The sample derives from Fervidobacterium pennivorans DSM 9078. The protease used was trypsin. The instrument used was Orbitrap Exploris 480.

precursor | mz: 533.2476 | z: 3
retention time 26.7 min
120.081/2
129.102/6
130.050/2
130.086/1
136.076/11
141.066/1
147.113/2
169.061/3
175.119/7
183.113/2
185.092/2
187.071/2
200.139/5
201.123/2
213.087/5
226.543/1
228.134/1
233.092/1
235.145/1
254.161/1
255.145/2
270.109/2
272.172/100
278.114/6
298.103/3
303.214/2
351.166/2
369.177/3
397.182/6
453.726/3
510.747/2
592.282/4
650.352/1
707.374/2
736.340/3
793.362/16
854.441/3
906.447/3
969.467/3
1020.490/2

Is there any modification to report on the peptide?
Yes. Present: carbamidomethylation on C11.

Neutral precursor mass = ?
Using (m/z − 1.00728) × 3, the mass is 1596.721 Da.

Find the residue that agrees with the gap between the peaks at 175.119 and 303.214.
The step is 128.095; lysine (K) has residue mass 128.095 and matches it.

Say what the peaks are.
immonium Y: 136.076
b2-H2O: 169.061
y1: 175.119
b2: 187.071
IGG internal: 228.134
b3-H2O: 298.103
y2: 303.214
y7++: 397.182
y8++: 453.726
y9++: 510.747
y4: 592.282
y6: 736.340
y7: 793.362
y8: 906.447
y9: 1020.490

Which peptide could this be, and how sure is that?
EGEVYNIGGSC[Carbamidomethyl]EKR
Posterior probability: 0.99

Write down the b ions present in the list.
b2.

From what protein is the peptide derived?
dTDP-glucose 4,6-dehydratase (Ferpe_1106, H9UCG7), residues 238 to 251.

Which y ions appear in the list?
y1, y2, y4, y6, y7, y8 and y9.

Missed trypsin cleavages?
Count: 1. Location: after K13.